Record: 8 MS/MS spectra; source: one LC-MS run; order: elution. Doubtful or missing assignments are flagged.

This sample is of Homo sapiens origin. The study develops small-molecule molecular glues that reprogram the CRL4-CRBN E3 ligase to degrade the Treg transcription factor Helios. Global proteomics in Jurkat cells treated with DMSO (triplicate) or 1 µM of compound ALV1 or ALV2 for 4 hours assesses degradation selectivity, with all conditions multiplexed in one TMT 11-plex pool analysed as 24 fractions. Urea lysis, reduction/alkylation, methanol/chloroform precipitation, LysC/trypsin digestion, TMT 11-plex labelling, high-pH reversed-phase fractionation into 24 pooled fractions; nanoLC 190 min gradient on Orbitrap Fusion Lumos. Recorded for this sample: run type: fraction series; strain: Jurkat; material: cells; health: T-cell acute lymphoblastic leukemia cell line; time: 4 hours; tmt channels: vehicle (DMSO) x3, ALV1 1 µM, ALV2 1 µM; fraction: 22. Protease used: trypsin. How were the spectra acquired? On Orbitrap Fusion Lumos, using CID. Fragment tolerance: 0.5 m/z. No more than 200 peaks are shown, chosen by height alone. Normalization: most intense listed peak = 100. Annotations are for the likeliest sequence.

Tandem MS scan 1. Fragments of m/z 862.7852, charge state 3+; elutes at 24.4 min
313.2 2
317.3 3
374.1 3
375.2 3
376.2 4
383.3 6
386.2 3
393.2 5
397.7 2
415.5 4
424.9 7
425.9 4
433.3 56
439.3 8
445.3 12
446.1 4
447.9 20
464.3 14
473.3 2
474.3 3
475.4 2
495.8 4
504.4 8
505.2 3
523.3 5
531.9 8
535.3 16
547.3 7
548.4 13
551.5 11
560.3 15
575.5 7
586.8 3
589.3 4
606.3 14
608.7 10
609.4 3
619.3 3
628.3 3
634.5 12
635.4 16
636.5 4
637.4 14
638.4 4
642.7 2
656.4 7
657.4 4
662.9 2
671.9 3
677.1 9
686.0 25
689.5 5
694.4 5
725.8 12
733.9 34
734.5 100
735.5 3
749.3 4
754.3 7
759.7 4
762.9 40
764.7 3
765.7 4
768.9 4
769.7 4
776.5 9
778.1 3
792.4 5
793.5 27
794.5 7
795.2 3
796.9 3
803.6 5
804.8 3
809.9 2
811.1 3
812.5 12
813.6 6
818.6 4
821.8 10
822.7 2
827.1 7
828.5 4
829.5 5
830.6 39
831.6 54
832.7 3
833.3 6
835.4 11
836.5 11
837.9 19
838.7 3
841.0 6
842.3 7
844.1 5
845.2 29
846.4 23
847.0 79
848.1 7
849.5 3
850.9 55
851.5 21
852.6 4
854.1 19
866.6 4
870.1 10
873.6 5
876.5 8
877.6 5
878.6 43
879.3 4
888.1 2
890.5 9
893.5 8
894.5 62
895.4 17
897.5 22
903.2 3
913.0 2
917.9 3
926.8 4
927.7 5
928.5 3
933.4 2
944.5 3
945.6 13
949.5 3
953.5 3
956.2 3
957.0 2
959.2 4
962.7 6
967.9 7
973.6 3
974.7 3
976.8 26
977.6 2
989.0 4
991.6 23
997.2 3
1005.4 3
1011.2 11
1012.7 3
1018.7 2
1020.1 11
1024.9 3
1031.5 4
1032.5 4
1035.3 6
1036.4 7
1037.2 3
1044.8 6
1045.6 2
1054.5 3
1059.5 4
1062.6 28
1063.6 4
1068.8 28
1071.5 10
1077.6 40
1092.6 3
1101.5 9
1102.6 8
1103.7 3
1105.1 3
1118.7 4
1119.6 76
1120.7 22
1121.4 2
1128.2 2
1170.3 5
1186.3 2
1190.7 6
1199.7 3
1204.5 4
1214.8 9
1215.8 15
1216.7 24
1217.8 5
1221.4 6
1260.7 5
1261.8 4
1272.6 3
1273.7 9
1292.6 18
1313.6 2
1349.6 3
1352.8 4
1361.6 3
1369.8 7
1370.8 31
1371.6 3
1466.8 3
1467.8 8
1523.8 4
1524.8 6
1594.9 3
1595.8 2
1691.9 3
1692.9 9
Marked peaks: y2 = 433.3, y3 = 548.4, y4 = 635.4, y6 = 831.6, y7 = 945.6, y11 = 1273.7, y11^2 = 637.4, y14 = 1524.8, y14^2 = 762.9, y16 = 1692.9, y16^2 = 847.0, y17^2 = 897.5, y20^2 = 1071.5, b1 = 317.3, b2 = 445.3, b4 = 656.4, b5 = 793.5, b6 = 894.5, b6^2 = 447.9, b7 = 991.6, b8 = 1062.6, b8^2 = 531.9, b15^2 = 821.8, b16^2 = 878.6, b18^2 = 976.8, b19^2 = 1020.1, b20^2 = 1077.6, b5-NH3 = 776.5, b6-H2O = 876.5, b15-H2O^2 = 812.5, b19-H2O^2 = 1011.2, b9^2 or y9^2 = 560.3, b12-H2O^2 or y12-H2O^2 = 677.1, y12^2 or b12^2 = 686.0, b9-H2O or y9-H2O = 1101.5, y9 or b9 = 1119.6, y10 or b10 = 1216.7, y12 or b12 = 1370.8, b2 isotope = 446.1, y4 isotope = 636.5, b5 isotope = 794.5, y6 isotope = 832.7, b6 isotope = 895.4, b8 isotope = 1063.6
Best hit: [TMT6plex]-SQPNHTPAGPPGPSSNPVSN[Deamidated]GK[TMT6plex]
Conf.: high, 90%
Alternative assignments: [TMT6plex]-SQPNHTPAGPPGPSSN[Deamidated]PVSNGK[TMT6plex] [very low, 5%]
Positional isomers that this scan does not fully resolve.
Mods: a TMT 6/10/11-plex tag on the N-terminus, deamidation on N20 and a TMT 6/10/11-plex tag on K22
Error: +3.8 ppm

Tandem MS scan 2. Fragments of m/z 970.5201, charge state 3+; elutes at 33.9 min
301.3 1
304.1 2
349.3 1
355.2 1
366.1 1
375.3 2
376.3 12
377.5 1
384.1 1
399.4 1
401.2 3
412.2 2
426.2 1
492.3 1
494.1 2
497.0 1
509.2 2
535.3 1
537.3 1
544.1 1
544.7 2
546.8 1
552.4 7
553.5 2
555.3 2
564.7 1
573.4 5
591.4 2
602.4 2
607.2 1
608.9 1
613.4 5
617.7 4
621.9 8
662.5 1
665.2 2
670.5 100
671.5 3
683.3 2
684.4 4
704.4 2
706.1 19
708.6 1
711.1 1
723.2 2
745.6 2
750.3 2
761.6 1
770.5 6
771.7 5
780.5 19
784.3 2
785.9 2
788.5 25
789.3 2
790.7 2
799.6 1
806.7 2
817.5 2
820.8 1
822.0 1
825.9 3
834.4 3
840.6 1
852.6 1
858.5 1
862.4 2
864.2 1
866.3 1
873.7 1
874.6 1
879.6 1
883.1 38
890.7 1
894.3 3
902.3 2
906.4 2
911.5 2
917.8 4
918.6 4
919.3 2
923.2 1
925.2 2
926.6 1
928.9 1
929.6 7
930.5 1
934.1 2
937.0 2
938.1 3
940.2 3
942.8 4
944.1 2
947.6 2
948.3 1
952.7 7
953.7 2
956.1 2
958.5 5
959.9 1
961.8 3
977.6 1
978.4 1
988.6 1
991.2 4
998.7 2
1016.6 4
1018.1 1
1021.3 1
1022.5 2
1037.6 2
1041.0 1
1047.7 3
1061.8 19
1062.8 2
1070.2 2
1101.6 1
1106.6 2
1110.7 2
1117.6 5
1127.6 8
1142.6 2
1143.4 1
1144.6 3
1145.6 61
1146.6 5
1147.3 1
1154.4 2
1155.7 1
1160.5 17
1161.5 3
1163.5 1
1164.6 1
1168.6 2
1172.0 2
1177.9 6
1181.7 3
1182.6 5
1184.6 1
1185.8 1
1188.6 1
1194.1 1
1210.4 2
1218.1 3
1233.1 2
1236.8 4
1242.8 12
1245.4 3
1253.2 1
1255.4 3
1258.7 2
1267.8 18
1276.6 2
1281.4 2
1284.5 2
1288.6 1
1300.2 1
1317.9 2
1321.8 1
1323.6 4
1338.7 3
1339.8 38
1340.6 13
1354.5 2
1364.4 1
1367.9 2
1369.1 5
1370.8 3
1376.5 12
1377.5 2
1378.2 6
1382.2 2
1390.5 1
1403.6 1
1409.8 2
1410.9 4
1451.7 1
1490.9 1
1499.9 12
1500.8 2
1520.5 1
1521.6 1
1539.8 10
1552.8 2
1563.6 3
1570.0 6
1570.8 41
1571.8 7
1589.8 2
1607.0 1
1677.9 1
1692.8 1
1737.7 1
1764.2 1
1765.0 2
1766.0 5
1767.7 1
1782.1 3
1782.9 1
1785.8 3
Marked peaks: y1 = 376.3, y5 = 788.5, y7 = 1242.8, y8 = 1339.8, y8^2 = 670.5, y9 = 1410.9, y9^2 = 706.1, y10 = 1539.8, y13^2 = 947.6, y14^2 = 991.2, y16^2 = 1070.2, b4 = 613.4, b5 = 684.4, b8 = 929.6, b9 = 1016.6, b12 = 1370.8, b13 = 1499.9, b14 = 1570.8, b14^2 = 785.9, b17^2 = 1061.8, b21^2 = 1267.8, b8-H2O = 911.5, b10-H2O = 1127.6, b14-H2O = 1552.8, a10 = 1117.6, y12^2 or b16^2 = 883.1, b10 or b19^2 = 1145.6, y5 isotope = 789.3, b8 isotope = 930.5, b13 isotope = 1500.8, b14 isotope = 1571.8
Best hit: [TMT6plex]-PTQGASSASEPQEAPPK[TMT6plex]PAEDK[TMT6plex]
Conf.: very high, 99%
Mods: a TMT 6/10/11-plex tag on the N-terminus, a TMT 6/10/11-plex tag on K17 and a TMT 6/10/11-plex tag on K22
Error: -0.1 ppm
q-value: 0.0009

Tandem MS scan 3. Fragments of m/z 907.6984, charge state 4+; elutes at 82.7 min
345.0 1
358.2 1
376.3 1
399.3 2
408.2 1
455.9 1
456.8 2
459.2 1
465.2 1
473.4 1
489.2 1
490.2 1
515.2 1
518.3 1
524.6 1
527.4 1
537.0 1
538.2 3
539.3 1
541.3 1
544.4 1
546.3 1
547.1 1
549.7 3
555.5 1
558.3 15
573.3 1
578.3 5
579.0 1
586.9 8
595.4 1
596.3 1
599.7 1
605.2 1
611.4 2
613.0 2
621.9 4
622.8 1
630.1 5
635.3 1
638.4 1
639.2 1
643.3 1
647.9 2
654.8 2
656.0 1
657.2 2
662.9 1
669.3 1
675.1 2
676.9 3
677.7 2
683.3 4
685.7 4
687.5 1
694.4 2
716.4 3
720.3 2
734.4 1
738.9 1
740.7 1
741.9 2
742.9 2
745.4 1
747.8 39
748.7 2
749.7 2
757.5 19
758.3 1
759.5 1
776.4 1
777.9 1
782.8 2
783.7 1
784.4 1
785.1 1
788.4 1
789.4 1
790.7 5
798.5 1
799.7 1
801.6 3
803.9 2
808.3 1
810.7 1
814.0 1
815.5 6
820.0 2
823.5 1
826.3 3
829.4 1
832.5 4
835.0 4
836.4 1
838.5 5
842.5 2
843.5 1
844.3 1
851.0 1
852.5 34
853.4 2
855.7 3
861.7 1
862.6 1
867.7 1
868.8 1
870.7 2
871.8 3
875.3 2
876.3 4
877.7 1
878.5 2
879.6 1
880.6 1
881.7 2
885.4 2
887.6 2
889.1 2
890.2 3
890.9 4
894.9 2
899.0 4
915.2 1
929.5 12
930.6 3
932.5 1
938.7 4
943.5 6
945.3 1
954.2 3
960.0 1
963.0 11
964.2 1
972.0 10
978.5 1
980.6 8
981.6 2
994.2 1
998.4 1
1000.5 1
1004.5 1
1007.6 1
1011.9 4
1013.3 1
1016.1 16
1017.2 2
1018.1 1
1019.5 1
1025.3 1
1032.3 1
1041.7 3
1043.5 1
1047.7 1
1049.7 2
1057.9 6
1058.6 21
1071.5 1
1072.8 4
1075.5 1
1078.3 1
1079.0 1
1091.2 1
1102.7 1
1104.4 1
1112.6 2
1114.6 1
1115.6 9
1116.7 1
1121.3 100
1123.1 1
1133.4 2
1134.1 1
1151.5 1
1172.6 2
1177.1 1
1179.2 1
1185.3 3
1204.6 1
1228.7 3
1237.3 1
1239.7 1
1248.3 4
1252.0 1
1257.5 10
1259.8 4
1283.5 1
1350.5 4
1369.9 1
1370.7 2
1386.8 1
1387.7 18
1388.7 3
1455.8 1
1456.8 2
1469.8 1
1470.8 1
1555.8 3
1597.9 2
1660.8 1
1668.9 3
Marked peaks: y14^2 = 852.5, y16^2 = 980.6, y17^2 = 1016.1, y18^2 = 1072.8, y19^2 = 1121.3, y20^2 = 1185.3, y21^2 = 1228.7, y22^2 = 1257.5, y23^2 = 1350.5, b5 = 815.5, b6 = 929.5, b7 = 1115.6, b7^2 = 558.3, b8^2 = 586.9, b9 = 1259.8, b10 = 1387.7, b13 = 1668.9, b15^2 = 963.0, b15-H2O^2 = 954.2, y19^3 or y12^2 = 747.8, b7 isotope = 1116.7, b10 isotope = 1388.7
Best hit: [TMT6plex]-QTNNQNWGSQPIAQQPLQGGDHS[Dehydrated]GNYGYK[TMT6plex]
Conf.: low, 40%
Alternative assignments: [TMT6plex]-QTNNQNWGSQPIAQQPLQGGD[Dehydrated]HSGNYGYK[TMT6plex] [very low, 35%]
Positional isomers that this scan does not fully resolve.

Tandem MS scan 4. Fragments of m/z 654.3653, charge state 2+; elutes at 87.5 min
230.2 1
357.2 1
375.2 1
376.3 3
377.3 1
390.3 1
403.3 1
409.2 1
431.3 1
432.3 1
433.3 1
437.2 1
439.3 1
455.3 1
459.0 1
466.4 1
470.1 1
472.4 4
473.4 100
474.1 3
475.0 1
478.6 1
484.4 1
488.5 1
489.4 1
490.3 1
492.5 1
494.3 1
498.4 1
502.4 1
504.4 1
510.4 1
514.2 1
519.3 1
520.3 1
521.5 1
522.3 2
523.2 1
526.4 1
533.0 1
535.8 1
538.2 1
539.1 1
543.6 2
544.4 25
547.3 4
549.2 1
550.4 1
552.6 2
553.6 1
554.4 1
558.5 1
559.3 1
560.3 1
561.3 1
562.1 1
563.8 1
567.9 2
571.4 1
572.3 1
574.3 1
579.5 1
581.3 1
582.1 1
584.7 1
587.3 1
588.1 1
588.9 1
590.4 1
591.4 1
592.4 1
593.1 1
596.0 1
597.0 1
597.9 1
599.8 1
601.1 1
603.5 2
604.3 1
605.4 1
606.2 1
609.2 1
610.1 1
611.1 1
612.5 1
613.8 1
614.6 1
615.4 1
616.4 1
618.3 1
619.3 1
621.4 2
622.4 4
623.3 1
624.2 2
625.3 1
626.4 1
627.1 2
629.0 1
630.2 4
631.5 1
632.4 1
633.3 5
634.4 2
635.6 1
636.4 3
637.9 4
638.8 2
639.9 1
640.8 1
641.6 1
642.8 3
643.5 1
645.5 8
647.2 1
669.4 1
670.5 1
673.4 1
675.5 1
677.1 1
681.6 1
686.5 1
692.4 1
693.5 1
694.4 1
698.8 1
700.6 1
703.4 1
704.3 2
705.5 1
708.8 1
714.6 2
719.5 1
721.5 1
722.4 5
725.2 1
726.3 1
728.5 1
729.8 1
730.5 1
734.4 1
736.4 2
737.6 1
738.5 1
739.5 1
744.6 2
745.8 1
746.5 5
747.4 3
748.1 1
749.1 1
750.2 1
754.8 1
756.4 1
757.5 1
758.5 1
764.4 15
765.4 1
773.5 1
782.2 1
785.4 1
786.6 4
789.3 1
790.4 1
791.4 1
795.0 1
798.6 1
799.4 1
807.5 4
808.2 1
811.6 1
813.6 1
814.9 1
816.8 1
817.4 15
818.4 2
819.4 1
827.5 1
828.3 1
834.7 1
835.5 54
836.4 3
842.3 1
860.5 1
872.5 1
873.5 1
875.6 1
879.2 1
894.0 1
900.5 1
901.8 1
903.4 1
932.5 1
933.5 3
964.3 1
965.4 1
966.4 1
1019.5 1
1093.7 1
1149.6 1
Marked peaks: y1 = 376.3, y2 = 473.4, y3 = 544.4, y5 = 786.6, y6 = 933.5, y7^2 = 547.3, b4 = 522.3, b6 = 764.4, b7 = 835.5, b5-H2O = 633.3, b6-H2O = 746.5, b7-H2O = 817.4, a7 = 807.5, precursor-H2O^2 = 645.5, y1 isotope = 377.3, b4 isotope = 523.2, b5-H2O isotope = 634.4, b6-H2O isotope = 747.4, b6 isotope = 765.4, b7-H2O isotope = 818.4, b7 isotope = 836.4
Best hit: LTC[Carbamidomethyl]FELAPK[TMT6plex]
Conf.: very high, 99%
Mods: carbamidomethylation on C3 and a TMT 6/10/11-plex tag on K9
Error: +0.2 ppm
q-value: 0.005

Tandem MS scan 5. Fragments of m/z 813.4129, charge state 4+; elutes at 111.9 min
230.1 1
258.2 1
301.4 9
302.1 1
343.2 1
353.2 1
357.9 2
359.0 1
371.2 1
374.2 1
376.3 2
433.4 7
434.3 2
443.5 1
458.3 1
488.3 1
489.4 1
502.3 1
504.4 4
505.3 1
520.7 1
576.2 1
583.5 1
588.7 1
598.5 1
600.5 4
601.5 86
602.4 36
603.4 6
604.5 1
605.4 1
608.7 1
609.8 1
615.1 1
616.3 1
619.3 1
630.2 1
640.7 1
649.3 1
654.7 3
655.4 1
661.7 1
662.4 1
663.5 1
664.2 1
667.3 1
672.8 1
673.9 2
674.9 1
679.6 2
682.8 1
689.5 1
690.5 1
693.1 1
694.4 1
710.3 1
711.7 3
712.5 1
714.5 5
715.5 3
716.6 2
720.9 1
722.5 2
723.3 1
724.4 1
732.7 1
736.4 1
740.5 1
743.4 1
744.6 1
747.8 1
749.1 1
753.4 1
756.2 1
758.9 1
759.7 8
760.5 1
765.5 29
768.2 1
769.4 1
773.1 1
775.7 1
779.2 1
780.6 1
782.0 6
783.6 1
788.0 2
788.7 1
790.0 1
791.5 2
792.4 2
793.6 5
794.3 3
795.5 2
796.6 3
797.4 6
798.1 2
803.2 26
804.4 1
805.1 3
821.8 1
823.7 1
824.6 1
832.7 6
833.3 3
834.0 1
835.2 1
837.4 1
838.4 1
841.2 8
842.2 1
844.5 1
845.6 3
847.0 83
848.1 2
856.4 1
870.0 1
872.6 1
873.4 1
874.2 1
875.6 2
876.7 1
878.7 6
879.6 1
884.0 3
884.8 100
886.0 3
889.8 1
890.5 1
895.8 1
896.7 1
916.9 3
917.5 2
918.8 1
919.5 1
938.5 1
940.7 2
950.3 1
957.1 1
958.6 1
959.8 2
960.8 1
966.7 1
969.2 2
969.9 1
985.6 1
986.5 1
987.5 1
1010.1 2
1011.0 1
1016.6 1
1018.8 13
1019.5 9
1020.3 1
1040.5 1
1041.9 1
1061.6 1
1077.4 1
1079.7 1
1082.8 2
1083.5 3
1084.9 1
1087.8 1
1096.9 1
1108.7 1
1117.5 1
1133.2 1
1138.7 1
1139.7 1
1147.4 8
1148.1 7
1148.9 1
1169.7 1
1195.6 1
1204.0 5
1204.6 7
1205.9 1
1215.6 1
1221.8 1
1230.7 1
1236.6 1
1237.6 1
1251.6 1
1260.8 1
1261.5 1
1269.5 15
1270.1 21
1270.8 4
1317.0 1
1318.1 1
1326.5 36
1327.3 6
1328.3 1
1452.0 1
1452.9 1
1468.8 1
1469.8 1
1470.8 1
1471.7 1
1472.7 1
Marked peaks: y1 = 376.3, y2 = 433.4, y3 = 504.4, y4 = 601.5, y4^2 = 301.4, y5 = 714.5, y6 = 845.6, b19^2 = 1018.8, b20^2 = 1082.8, b23^2 = 1269.5, y2 isotope = 434.3, y3 isotope = 505.3, y4 isotope = 602.4, y5 isotope = 715.5
Best hit: [TMT6plex]-GGPPGQFHDNAN[Deamidated]GGQNGTVQEIMIPAGK[TMT6plex]
Conf.: low, 55%
Alternative assignments: [TMT6plex]-GGPPGQFHDN[Deamidated]ANGGQNGTVQEIMIPAGK[TMT6plex] [very low, 20%]; [TMT6plex]-GGPPGQFHDNANGGQN[Deamidated]GTVQEIMIPAGK[TMT6plex] [very low, 15%]; [TMT6plex]-GGPPGQ[Deamidated]FHDNANGGQNGTVQEIMIPAGK[TMT6plex] [very low, 10%]
Positional isomers that this scan does not fully resolve.

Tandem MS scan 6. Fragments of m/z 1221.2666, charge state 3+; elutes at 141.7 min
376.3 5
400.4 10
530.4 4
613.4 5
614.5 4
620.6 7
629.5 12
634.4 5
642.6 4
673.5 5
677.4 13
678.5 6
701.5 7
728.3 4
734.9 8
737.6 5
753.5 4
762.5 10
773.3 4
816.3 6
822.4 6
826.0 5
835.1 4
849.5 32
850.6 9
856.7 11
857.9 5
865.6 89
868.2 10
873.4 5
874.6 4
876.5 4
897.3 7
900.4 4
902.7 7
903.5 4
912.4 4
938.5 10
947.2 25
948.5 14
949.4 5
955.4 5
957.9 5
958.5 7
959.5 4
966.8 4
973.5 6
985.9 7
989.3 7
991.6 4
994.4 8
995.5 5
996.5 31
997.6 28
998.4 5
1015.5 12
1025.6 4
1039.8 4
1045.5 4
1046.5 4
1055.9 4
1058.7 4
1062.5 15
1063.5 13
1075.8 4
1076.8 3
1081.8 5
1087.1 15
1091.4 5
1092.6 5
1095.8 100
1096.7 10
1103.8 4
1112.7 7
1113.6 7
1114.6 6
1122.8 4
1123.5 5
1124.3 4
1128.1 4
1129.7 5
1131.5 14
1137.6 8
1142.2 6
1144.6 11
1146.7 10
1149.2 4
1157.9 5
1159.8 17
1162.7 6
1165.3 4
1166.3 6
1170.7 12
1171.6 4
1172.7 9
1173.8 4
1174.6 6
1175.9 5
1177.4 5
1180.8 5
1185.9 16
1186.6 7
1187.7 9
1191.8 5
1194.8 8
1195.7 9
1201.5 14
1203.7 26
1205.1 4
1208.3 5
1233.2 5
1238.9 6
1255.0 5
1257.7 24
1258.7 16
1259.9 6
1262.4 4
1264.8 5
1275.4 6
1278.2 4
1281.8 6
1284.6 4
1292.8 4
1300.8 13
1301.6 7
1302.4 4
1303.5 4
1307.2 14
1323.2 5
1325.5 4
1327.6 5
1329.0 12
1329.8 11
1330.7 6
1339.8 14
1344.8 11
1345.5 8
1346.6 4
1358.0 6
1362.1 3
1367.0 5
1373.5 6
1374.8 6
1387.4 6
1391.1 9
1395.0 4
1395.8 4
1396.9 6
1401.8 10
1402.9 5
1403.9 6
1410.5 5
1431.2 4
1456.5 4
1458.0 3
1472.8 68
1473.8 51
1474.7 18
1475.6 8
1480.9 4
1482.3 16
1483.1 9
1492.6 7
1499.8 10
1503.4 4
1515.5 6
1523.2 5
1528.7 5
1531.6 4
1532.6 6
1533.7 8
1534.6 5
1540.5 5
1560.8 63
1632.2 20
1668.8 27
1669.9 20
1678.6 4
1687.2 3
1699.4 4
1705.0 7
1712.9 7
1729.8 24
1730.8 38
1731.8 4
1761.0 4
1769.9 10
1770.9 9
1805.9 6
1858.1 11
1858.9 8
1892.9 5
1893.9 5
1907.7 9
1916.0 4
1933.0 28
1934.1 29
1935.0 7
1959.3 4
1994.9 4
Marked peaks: y9 = 948.5, y10 = 1062.5, y15 = 1474.7, y18 = 1729.8, y18^2 = 865.6, y19 = 1892.9, y19^2 = 947.2, y22^2 = 1095.8, y23^2 = 1131.5, y24^2 = 1159.8, y34^2 = 1632.2, b2 = 400.4, b5 = 701.5, b8 = 973.5, b10 = 1144.6, b11 = 1257.7, b11^2 = 629.5, b12 = 1344.8, b13 = 1401.8, b14 = 1472.8, b16 = 1668.8, b17 = 1769.9, b18 = 1933.0, b19^2 = 1015.5, b26^2 = 1300.8, y10-NH3 = 1045.5, y12-NH3 = 1201.5, y16-NH3 = 1528.7, y9 isotope = 949.4, b11 isotope = 1258.7, b13 isotope = 1402.9, b14 isotope = 1473.8, y15 isotope = 1475.6, b16 isotope = 1669.9, b17 isotope = 1770.9, y19 isotope = 1893.9, b18 isotope = 1934.1
Best hit: [TMT6plex]-GIPGFGNTGNISGAPVTYPSAGAQGVNNTAS[Formyl]GNNSR
Conf.: very low, 15%
Alternative assignments: [TMT6plex]-GIPGFGNTGNISGAPVTYPSAGAQGVNNTASGNNS[Formyl]R [very low, 15%]; [TMT6plex]-GIPGFGNTGNISGAPVTYPSAGAQGVNNT[Formyl]ASGNNSR [very low, 10%]
Positional isomers that this scan does not fully resolve.

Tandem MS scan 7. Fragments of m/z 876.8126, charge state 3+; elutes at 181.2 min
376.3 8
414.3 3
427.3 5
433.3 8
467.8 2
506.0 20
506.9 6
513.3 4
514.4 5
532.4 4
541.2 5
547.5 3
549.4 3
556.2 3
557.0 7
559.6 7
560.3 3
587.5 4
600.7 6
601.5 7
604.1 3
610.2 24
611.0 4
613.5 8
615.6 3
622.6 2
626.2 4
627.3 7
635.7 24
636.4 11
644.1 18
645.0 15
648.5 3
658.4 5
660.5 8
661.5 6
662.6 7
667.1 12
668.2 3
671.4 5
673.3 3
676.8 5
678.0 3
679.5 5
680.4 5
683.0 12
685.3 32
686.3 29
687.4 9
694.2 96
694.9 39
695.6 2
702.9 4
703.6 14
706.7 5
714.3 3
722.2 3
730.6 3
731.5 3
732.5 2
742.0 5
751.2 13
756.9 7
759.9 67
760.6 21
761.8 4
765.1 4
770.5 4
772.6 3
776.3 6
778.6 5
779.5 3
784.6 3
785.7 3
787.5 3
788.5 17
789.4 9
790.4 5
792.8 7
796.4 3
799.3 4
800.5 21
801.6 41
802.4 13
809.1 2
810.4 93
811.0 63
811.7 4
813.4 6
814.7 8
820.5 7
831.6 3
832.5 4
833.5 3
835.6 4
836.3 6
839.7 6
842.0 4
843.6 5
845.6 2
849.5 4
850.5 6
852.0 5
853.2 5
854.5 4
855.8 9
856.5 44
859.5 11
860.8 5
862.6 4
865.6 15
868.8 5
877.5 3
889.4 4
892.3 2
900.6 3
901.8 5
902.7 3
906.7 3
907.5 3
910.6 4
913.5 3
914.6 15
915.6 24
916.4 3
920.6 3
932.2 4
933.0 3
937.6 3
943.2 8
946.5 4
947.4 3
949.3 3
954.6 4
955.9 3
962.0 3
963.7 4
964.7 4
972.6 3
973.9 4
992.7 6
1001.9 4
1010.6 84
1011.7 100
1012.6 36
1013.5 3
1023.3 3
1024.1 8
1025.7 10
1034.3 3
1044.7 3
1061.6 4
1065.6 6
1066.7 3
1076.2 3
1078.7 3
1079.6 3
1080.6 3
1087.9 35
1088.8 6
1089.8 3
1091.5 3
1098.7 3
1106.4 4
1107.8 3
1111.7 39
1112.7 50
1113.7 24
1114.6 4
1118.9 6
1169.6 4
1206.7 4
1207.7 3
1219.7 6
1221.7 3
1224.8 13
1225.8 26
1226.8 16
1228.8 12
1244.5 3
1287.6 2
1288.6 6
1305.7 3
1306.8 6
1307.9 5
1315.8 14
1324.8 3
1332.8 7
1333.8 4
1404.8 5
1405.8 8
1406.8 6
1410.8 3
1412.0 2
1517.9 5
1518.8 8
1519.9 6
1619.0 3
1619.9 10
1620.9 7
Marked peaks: y6 = 685.3, y7 = 800.5, y9 = 1010.6, y9^2 = 506.0, y10 = 1111.7, y11 = 1224.8, y13 = 1410.8, b2 = 414.3, b3 = 513.3, b4 = 660.5, b5 = 788.5, b6 = 845.6, b7 = 946.5, b11 = 1305.7, b12 = 1404.8, b13 = 1517.9, b13^2 = 759.9, b14 = 1619.0, b14^2 = 810.4, b12-H2O^2 = 694.2, b5 isotope = 789.4, y13 isotope = 1412.0
Best hit: [TMT6plex]-PSVFQGTNGTSVITPLDPTAQLR
Conf.: high, 90%
Mods: a TMT 6/10/11-plex tag on the N-terminus
Error: +1.4 ppm
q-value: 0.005

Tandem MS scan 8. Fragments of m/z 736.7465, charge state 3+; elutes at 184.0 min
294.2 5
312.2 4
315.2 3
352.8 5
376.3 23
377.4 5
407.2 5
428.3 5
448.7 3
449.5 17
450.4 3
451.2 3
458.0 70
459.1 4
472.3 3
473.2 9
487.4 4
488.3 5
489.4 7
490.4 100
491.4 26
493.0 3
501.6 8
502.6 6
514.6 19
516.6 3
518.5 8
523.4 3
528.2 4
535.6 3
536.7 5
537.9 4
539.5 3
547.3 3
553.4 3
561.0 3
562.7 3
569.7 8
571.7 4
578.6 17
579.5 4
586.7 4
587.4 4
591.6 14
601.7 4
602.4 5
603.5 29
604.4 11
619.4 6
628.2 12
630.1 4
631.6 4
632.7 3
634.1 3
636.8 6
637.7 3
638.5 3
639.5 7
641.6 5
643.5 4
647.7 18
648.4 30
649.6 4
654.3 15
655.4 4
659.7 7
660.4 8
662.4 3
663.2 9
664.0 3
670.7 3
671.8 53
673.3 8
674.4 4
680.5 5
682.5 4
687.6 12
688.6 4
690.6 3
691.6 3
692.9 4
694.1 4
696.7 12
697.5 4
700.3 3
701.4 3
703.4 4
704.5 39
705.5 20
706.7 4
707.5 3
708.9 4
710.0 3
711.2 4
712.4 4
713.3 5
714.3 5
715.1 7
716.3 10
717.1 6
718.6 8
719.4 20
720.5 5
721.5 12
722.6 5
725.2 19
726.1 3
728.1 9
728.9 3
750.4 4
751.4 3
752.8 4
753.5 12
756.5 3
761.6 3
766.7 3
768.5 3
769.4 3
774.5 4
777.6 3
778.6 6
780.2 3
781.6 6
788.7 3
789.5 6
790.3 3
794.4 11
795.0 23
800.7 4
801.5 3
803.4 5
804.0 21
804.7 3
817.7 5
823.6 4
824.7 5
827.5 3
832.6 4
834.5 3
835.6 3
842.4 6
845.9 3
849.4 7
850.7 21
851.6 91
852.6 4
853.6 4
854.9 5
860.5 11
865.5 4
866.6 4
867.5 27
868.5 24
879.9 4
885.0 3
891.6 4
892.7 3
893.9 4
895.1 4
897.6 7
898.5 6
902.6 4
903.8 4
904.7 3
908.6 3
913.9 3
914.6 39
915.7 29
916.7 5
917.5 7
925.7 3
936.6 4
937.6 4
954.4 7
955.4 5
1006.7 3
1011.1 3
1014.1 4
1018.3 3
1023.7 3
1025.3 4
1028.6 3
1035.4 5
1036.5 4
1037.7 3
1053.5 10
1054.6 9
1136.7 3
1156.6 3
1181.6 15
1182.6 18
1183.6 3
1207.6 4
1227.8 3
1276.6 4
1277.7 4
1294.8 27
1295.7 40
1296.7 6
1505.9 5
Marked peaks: y1 = 376.3, y2 = 490.4, y3 = 603.5, y4 = 704.5, y5 = 817.7, y6 = 914.6, y6^2 = 458.0, y7^2 = 514.6, y8^2 = 578.6, y9^2 = 628.2, y10^2 = 671.8, b6 = 654.3, b7 = 768.5, b8 = 867.5, b9 = 954.4, b10 = 1053.5, b11 = 1181.6, b11^2 = 591.6, b12 = 1294.8, b13^2 = 696.7, y2-NH3 = 473.2, b13-H2O^2 = 687.6, b15-H2O^2 = 794.4, y1 isotope = 377.4, y2 isotope = 491.4, y3 isotope = 604.4, b6 isotope = 655.4, y4 isotope = 705.5, b9 isotope = 955.4
Best hit: YGGTFQNVSVQLPITLNK[TMT6plex]
Conf.: very high, 99%
Mods: a TMT 6/10/11-plex tag on K18
Error: +1.1 ppm
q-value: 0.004